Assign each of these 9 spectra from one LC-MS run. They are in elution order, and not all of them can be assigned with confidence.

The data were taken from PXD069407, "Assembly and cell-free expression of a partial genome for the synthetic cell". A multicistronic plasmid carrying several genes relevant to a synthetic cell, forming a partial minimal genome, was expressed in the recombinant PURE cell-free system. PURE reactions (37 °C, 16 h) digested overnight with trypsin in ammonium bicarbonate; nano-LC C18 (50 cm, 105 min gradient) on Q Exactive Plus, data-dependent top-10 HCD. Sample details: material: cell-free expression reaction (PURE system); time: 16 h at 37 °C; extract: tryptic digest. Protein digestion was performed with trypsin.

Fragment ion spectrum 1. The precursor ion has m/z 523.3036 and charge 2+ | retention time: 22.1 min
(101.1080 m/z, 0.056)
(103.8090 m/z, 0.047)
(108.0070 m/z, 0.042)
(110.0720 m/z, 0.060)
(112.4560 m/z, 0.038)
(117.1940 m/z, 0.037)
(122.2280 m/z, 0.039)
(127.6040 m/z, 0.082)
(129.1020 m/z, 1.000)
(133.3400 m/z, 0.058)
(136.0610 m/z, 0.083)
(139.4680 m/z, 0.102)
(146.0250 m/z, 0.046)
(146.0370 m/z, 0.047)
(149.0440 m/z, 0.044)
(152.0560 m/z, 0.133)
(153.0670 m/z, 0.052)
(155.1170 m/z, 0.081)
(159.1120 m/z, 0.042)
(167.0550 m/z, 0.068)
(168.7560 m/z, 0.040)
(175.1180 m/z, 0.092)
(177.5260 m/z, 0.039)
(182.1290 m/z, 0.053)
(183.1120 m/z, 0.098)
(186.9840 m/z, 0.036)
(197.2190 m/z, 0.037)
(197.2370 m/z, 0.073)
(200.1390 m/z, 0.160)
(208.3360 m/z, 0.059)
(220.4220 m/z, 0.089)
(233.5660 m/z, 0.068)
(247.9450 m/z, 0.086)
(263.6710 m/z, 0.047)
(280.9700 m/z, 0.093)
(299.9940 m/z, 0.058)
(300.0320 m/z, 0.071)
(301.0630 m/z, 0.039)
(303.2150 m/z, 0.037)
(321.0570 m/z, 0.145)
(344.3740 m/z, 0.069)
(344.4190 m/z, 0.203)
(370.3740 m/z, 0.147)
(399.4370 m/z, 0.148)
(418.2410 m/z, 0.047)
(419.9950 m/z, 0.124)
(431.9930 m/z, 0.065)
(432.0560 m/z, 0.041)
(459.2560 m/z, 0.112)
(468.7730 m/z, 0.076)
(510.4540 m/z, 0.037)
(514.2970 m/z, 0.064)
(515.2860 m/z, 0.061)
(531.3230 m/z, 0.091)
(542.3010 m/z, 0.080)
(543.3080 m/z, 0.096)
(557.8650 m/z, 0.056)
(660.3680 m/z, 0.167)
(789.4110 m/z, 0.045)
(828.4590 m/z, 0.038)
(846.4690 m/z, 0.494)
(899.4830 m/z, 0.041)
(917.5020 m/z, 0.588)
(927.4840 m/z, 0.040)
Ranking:
1. KASVEIDRK	99%
Marked peaks: y2+ at 303.22 | y3+ at 418.24 | y4+ at 531.32 | y5+ at 660.37 | y7+ at 846.47 | y8+ at 917.50 | y8++ at 459.26 | b2+ at 200.14 | b5+ at 515.29 | b8+ at 899.48 | y1-H2O+ at 129.10 | y7-H2O+ at 828.46 | b2-H2O+ at 182.13 | b2-NH3+ at 183.11 | a1+ at 101.11 | parent-H2O++ at 514.30

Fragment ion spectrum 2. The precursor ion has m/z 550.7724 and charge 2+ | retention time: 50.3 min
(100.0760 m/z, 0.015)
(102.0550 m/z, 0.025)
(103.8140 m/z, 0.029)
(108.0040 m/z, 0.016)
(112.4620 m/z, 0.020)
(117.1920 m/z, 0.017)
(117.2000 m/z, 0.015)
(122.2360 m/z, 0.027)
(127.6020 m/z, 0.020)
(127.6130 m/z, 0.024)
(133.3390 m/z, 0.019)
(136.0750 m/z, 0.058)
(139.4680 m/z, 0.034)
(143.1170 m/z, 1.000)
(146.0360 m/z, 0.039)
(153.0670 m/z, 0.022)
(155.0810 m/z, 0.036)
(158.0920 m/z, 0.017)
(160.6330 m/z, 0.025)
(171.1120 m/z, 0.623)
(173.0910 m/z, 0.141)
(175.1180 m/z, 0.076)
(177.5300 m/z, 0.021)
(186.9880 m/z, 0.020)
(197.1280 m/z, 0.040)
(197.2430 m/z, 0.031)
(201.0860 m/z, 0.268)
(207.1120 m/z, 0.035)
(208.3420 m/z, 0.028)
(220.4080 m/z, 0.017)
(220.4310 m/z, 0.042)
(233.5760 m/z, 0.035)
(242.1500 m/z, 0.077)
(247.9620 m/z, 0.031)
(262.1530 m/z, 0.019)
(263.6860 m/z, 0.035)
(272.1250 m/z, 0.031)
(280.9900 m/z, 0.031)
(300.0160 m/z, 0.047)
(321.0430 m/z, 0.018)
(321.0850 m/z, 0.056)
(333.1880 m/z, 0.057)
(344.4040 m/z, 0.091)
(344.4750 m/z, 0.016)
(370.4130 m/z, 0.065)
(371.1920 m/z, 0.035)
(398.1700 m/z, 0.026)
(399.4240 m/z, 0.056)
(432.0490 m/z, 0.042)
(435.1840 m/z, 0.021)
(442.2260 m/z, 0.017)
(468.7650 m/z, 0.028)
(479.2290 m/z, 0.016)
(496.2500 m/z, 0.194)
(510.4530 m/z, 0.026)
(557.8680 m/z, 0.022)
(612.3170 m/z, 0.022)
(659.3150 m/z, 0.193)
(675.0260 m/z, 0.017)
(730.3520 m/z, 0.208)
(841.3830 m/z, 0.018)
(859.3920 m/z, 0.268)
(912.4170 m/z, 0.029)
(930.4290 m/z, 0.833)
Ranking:
1. AVAEAYYASR	99%
Marked peaks: y1+ at 175.12 | y2+ at 262.15 | y3+ at 333.19 | y4+ at 496.25 | y5+ at 659.32 | y6+ at 730.35 | y7+ at 859.39 | y8+ at 930.43 | b2+ at 171.11 | b3+ at 242.15 | b4+ at 371.19 | b5+ at 442.23 | y1-NH3+ at 158.09 | y4-NH3+ at 479.23 | y7-H2O+ at 841.38 | y8-H2O+ at 912.42 | a2+ at 143.12 | int. AE-CO at 173.09 | int. AE at 201.09 | int. AEA at 272.13 | int. AYY at 398.17 | int. AEAY at 435.18 | imm. E at 102.06 | imm. Y at 136.08

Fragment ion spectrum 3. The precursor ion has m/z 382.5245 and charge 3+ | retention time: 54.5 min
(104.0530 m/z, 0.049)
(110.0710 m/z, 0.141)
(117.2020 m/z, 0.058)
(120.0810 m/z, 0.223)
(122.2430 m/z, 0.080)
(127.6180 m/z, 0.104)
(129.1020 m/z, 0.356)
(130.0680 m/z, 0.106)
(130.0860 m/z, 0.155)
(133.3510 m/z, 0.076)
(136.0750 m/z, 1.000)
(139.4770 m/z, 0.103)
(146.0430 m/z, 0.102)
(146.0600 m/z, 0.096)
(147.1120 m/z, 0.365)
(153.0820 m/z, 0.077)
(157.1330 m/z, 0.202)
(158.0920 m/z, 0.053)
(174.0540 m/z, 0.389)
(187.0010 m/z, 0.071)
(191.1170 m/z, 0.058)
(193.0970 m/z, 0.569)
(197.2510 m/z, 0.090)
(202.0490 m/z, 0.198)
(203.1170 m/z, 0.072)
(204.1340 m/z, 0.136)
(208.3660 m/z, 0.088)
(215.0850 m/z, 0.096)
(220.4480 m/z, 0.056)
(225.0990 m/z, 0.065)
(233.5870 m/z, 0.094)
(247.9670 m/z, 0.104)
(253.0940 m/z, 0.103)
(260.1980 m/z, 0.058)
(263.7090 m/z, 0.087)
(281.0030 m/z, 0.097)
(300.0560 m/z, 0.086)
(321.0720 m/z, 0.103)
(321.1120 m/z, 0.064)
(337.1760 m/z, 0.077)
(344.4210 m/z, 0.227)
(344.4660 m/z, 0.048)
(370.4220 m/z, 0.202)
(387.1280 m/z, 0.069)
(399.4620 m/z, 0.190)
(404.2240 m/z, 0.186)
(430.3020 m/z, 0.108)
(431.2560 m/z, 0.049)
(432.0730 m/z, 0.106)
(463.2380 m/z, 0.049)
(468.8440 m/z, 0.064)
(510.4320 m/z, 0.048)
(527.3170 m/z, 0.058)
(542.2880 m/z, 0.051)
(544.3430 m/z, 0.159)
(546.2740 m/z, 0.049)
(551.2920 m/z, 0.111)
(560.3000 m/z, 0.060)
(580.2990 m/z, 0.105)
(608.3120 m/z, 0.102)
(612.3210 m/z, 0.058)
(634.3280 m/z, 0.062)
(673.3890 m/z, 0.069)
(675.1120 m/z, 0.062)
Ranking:
1. GYDHLELNGK	99%
Marked peaks: y1+ at 147.11 | y2+ at 204.13 | y4+ at 431.26 | y5+ at 560.30 | y6+ at 673.39 | y8++ at 463.24 | y1-H2O+ at 129.10 | y1-NH3+ at 130.09 | y5-H2O+ at 542.29 | a2+ at 193.10 | imm. H at 110.07 | imm. Y at 136.08

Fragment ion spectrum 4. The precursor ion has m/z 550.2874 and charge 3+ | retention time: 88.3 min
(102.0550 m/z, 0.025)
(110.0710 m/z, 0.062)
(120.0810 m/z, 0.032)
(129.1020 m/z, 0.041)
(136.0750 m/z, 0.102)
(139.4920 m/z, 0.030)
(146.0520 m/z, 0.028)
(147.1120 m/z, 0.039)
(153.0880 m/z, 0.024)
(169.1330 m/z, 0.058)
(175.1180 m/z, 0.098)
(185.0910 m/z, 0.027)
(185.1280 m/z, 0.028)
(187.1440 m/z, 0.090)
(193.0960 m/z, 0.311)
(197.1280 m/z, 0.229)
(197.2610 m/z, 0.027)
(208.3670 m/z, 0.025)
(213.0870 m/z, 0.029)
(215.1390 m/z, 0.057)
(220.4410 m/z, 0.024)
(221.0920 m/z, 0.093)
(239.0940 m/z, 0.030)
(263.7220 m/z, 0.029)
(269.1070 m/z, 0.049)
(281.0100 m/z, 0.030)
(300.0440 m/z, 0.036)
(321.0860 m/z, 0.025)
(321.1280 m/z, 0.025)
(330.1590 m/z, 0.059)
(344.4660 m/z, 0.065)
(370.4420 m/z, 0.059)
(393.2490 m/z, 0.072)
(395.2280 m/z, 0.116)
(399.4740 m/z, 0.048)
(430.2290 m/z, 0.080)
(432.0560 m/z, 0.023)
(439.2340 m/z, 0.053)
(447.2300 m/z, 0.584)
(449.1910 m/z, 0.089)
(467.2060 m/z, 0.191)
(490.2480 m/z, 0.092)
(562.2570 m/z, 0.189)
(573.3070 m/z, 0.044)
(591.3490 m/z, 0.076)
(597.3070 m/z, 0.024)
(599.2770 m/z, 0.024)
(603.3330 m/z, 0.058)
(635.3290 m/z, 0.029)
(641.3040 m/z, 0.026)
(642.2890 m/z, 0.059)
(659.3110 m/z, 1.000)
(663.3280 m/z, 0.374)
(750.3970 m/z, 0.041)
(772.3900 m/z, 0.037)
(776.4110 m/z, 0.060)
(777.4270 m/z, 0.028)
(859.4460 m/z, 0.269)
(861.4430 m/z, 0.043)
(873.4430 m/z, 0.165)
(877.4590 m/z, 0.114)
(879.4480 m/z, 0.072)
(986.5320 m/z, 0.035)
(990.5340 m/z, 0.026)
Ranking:
1. QTQMIGLSPGM(ox)TQLK	80%
2. none of these	20%
Marked peaks: y1+ at 147.11 | y8+ at 877.46 | y8++ at 439.23 | y9+ at 990.53 | b6+ at 659.31 | b7+ at 772.39 | b8+ at 859.45 | y1-H2O+ at 129.10 | y8-H2O++ at 430.23 | b2-NH3+ at 213.09 | b6-H2O+ at 641.30 | b6-NH3+ at 642.29

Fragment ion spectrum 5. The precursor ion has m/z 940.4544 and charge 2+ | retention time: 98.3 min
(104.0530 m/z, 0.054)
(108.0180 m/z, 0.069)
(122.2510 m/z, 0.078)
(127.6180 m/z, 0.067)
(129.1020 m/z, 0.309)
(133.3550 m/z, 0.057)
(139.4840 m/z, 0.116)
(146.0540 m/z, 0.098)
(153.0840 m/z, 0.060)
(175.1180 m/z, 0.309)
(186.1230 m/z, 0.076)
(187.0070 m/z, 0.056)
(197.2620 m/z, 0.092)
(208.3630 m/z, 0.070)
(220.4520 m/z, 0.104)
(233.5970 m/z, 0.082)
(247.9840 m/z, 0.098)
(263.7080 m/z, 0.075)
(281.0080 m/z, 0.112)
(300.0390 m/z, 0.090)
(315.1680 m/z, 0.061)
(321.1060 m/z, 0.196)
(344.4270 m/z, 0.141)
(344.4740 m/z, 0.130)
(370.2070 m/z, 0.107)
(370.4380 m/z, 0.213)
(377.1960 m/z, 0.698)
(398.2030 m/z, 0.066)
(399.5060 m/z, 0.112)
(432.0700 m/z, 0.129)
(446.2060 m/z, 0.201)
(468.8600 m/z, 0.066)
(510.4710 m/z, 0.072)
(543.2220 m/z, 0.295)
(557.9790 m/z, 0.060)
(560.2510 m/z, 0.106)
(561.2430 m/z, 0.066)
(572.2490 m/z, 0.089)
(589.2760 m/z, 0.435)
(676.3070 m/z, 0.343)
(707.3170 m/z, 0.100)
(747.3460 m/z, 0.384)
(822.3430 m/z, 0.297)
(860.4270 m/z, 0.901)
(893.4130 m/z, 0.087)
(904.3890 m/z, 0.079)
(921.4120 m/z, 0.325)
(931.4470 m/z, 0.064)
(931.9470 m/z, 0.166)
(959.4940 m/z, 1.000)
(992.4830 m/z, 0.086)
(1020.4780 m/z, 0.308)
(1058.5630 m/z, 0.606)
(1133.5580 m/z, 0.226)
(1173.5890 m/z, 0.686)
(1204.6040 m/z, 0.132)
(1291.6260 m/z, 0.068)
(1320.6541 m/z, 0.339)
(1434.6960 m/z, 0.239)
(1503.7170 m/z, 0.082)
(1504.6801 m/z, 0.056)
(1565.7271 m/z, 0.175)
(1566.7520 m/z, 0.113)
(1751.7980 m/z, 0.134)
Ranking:
1. KGEMNFDVVIASPDAMR	99%
Marked peaks: y1+ at 175.12 | y3+ at 377.20 | y5+ at 589.28 | y6+ at 676.31 | y7+ at 747.35 | y8+ at 860.43 | y9+ at 959.49 | y10+ at 1058.56 | y11+ at 1173.59 | y12+ at 1320.65 | y13+ at 1434.70 | y14+ at 1565.73 | y16+ at 1751.80 | b2+ at 186.12 | b3+ at 315.17 | b4+ at 446.21 | b5+ at 560.25 | b6+ at 707.32 | b7+ at 822.34 | b8+ at 921.41 | b9+ at 1020.48 | b10+ at 1133.56 | b11+ at 1204.60 | b12+ at 1291.63 | b14+ at 1503.72 | y5-NH3+ at 572.25 | b5-NH3+ at 543.22 | b8-NH3+ at 904.39 | a8+ at 893.41 | a9+ at 992.48 | parent-H2O++ at 931.45 | parent-NH3++ at 931.95 | imm. M at 104.05

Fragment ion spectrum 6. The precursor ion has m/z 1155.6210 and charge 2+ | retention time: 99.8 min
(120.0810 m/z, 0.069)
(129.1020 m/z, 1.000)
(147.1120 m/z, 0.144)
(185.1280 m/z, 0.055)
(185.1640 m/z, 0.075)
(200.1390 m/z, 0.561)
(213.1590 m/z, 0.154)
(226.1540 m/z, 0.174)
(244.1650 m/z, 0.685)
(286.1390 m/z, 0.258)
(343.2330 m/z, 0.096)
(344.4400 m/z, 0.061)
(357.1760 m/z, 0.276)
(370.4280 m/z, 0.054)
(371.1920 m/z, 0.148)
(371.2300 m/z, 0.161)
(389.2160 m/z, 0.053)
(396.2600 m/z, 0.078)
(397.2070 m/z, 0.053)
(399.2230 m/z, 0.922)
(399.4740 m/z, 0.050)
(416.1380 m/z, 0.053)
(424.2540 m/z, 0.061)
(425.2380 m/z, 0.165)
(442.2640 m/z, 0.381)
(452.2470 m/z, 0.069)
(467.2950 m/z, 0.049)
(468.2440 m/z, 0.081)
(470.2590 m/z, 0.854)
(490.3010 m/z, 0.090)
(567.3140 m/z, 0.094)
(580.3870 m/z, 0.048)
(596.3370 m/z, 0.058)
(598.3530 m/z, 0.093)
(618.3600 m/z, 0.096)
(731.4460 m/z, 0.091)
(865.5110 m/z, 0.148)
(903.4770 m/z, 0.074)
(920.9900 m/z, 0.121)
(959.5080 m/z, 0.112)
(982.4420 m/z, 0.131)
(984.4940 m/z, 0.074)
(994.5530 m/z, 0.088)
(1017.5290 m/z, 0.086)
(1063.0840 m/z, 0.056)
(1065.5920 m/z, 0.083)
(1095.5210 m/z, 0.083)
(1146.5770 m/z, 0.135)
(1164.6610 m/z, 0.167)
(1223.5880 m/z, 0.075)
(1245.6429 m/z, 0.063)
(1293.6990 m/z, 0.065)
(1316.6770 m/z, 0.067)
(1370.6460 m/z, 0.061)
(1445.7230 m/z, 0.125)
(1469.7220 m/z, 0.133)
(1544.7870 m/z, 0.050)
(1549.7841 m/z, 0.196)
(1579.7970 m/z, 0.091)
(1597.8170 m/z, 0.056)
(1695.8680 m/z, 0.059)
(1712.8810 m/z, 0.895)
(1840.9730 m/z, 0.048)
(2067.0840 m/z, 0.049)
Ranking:
1. ADVLAKPAVEAVENGDIQFVPK	99%
Marked peaks: y1+ at 147.11 | y2+ at 244.17 | y3+ at 343.23 | y4+ at 490.30 | y5+ at 618.36 | y6+ at 731.45 | y9+ at 1017.53 | y10+ at 1146.58 | y11+ at 1245.64 | y12+ at 1316.68 | y13+ at 1445.72 | y14+ at 1544.79 | y16+ at 1712.88 | y17+ at 1840.97 | y17++ at 920.99 | b3+ at 286.14 | b4+ at 399.22 | b5+ at 470.26 | b6+ at 598.35 | b9+ at 865.51 | b10+ at 994.55 | b11+ at 1065.59 | b12+ at 1164.66 | b13+ at 1293.70 | b16+ at 1579.80 | b20+ at 2067.08 | y1-H2O+ at 129.10 | y2-H2O+ at 226.15 | y15-H2O+ at 1597.82 | y16-NH3+ at 1695.87 | b5-H2O+ at 452.25 | a4+ at 371.23 | a5+ at 442.26 | int. LA at 185.13 | int. VL-CO at 185.16 | int. AK at 200.14 | int. VL at 213.16 | int. DIQ at 357.18 | int. AVEA at 371.19 | int. IQF at 389.22 | int. KPAV at 396.26 | int. PAVE at 397.21 | int. ENGD at 416.14 | int. PAVEA at 468.24 | int. PAVEAV at 567.31 | imm. F at 120.08

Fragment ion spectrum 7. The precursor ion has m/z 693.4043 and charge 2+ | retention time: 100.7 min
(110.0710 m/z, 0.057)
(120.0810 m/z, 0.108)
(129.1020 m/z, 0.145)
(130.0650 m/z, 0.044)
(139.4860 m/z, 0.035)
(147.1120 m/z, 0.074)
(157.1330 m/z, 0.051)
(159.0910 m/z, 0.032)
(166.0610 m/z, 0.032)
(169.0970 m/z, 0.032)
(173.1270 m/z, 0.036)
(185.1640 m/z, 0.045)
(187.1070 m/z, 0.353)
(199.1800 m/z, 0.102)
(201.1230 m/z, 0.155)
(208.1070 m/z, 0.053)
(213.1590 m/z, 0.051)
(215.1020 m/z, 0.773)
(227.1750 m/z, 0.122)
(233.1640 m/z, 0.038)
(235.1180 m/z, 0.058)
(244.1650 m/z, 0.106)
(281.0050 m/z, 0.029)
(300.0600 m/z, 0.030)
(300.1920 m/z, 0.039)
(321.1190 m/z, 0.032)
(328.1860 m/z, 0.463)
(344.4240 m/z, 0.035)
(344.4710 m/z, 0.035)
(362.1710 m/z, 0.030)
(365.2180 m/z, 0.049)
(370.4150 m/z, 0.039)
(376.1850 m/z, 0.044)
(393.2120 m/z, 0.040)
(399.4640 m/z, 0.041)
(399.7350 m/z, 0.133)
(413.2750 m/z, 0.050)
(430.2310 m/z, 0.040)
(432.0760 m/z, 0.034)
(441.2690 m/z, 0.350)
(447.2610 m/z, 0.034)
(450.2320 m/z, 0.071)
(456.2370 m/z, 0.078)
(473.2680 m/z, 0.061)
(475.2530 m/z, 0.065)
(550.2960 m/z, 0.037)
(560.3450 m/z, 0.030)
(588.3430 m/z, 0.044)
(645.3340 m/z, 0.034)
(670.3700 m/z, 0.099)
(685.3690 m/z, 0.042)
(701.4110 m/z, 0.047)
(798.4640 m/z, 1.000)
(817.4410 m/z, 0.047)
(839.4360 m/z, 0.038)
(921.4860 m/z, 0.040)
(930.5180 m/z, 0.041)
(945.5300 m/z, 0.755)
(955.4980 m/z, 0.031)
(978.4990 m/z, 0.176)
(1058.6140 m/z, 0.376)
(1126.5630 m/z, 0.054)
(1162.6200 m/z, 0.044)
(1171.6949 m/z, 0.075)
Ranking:
1. DVILFPAMRPVK	99%
Marked peaks: y1+ at 147.11 | y6+ at 701.41 | y7+ at 798.46 | y7++ at 399.74 | y8+ at 945.53 | y8++ at 473.27 | y9+ at 1058.61 | y10+ at 1171.69 | b2+ at 215.10 | b3+ at 328.19 | b4+ at 441.27 | b5+ at 588.34 | y1-H2O+ at 129.10 | a2+ at 187.11 | a3+ at 300.19 | a4+ at 413.28 | a5+ at 560.35 | int. PA at 169.10 | int. VI-CO at 185.16 | int. IL-CO at 199.18 | int. VI at 213.16 | int. IL at 227.18 | int. PAMR at 456.24 | imm. F at 120.08

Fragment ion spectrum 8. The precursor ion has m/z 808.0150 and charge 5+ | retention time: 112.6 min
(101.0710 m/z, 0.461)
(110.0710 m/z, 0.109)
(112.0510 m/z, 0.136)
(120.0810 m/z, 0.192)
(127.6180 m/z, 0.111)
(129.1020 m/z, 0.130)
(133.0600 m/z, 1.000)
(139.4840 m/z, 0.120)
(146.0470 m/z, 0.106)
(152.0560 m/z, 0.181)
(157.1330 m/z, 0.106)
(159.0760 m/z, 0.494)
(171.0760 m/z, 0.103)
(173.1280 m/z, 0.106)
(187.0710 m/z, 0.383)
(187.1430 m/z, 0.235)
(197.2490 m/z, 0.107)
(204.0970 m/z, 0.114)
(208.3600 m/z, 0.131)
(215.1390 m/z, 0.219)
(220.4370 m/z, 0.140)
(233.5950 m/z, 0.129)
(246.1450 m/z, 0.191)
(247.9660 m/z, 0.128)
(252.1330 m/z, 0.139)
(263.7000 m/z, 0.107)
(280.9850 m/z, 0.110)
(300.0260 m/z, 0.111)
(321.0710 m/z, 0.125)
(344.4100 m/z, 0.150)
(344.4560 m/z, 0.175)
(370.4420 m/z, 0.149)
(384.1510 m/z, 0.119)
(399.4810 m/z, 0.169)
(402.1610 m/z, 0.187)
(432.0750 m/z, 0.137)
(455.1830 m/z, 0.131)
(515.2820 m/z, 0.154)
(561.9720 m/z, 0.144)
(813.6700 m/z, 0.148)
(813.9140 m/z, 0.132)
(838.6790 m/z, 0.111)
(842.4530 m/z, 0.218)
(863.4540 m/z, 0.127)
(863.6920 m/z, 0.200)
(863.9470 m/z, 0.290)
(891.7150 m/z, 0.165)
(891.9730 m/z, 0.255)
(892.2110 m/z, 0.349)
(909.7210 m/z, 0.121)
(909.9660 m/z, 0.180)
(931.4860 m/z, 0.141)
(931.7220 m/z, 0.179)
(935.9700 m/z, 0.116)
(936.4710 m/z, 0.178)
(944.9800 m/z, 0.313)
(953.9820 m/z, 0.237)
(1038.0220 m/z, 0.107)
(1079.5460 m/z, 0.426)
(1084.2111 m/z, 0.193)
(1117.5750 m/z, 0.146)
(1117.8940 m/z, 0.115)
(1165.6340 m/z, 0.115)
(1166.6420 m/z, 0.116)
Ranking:
1. DAQSALTVSETTFGRDFNEALVHQVVVAYAAGARQGTR	60%
2. none of these	40%
Marked peaks: y16++ at 842.45 | y16+++ at 561.97 | y30+++ at 1084.21 | b2+ at 187.07 | b4+ at 402.16 | b4-H2O+ at 384.15 | b5-H2O+ at 455.18 | a2+ at 159.08 | imm. Q at 101.07 | imm. H at 110.07 | imm. F at 120.08

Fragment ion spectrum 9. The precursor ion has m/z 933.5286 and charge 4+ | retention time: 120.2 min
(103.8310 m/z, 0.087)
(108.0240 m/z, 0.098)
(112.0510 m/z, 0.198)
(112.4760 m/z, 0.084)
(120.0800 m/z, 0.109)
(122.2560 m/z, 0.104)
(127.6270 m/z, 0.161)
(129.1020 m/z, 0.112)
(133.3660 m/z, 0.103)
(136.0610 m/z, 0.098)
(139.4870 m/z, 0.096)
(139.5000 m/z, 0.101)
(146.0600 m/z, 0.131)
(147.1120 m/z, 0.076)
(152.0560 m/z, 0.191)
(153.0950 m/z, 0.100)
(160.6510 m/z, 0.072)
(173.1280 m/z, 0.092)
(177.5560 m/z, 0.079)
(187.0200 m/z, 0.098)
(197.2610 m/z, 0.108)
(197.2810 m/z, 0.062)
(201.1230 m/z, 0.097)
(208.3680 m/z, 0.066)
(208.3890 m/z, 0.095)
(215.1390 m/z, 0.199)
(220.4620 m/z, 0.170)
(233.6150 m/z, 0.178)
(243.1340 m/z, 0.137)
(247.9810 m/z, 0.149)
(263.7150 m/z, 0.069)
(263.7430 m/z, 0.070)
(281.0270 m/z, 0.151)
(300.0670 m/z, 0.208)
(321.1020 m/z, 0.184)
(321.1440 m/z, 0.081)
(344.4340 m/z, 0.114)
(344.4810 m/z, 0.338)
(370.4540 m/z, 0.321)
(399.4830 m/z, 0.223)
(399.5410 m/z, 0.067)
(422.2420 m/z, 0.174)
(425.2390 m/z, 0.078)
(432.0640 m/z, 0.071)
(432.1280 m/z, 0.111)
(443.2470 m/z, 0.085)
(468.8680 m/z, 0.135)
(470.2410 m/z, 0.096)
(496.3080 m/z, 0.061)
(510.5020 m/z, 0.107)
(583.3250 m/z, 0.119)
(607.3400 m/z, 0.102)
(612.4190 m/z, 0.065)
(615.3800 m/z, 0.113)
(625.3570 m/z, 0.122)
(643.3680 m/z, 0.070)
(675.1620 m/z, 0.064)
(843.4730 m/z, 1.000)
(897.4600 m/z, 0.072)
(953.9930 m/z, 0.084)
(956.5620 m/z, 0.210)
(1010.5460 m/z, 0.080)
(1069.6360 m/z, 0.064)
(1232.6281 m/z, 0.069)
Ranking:
1. LESITVLPADDKGPVSVTKIIDGAELLIPMAGLINK	60%
2. none of these	40%
Marked peaks: y1+ at 147.11 | y6+ at 615.38 | y8+ at 843.47 | y8++ at 422.24 | y9+ at 956.56 | y10+ at 1069.64 | b2+ at 243.13 | b4+ at 443.25 | b6+ at 643.37 | y1-H2O+ at 129.10 | b4-H2O+ at 425.24 | b6-H2O+ at 625.36 | a2+ at 215.14 | int. PMAGL at 470.24 | int. PMAGLI at 583.33